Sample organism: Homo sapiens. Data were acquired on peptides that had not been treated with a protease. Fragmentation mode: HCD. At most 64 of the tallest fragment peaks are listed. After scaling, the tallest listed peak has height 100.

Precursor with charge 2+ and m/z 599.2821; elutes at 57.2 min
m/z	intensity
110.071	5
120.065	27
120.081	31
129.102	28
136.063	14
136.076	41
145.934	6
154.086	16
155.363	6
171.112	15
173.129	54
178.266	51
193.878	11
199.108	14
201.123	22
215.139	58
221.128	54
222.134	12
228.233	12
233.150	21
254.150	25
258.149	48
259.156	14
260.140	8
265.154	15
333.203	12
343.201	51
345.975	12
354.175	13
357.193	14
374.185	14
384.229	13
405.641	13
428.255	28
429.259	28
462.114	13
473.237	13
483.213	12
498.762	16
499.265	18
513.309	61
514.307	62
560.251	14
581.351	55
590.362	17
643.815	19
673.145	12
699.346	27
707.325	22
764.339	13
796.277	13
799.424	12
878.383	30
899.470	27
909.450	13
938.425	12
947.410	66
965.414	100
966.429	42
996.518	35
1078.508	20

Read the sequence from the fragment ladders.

Since the precursor at m/z 599.2821 has charge 2+, its neutral mass is 1196.550 Da.

y ladder, starting at 19.018 for water plus a proton, read from the C-terminus:
y1 120.065: +101.047 = T
y2 233.150: +113.085 = L/I
y 938.425: +705.275 = a gap, not read here
Step from the last y ion to MH+: 259.13 = a gap (could be K + M, in either order)

b ladder, read from the N-terminal end, beginning with a proton (1.007):
b2 260.140: +259.133 = a gap (could be K + M, in either order)
b3 374.185: +114.045 = N
b 560.251: +186.066 = a gap (could be W, or A + D, or E + G, in either order)
b 707.325: +147.074 = F
b 764.339: +57.014 = G
b 878.383: +114.044 = a gap consistent with N, or G + G
b 965.414: +87.031 = S
b 1078.508: +113.094 = L/I
Gap from the last b ion to MH+ - H2O: 101.04 = T

Together the steps give [gap 259.133]N[gap 186.066]FG[gap 114.044]SLT, with each open stretch written as its mass. Mass does not tell L from I, so L stands for either.

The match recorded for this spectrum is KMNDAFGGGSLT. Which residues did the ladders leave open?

Gap 259.133 -> KM (259.135)
Gap 186.066 -> DA (186.064)
Gap 114.044 -> GG (114.043)
The whole peptide comes to 1196.550 Da, against 1196.550 measured.

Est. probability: 99%
Assigned peaks: [(120.065, "y1+"), (120.081, "Imm-F"), (215.139, "y2-H2O+"), (233.150, "y2+"), (260.140, "b2+"), (374.185, "b3+"), (473.237, "y6-H2O+"), (483.213, "b10++"), (560.251, "b5+"), (707.325, "b6+"), (764.339, "b7+"), (878.383, "b9+"), (938.425, "y10+"), (947.410, "b10-H2O+"), (965.414, "b10+"), (1078.508, "b11+")]